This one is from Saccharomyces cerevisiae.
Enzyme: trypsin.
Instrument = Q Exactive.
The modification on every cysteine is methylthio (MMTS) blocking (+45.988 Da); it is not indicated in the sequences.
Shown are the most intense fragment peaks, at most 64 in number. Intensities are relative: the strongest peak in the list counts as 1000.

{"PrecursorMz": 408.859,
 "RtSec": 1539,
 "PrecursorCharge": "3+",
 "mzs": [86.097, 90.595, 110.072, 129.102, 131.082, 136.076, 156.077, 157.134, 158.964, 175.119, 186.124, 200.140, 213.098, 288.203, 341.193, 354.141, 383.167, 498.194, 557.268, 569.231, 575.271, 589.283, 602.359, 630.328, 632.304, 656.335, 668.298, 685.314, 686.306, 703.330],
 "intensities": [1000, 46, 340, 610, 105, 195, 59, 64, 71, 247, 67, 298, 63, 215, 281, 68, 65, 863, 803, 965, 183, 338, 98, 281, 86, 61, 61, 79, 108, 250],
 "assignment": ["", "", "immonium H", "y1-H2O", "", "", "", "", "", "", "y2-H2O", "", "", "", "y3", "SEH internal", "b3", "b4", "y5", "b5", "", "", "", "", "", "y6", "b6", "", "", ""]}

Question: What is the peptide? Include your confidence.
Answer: (pyro)-QRDDAVSEHGK
Confidence: 0.99
Runners-up: n/a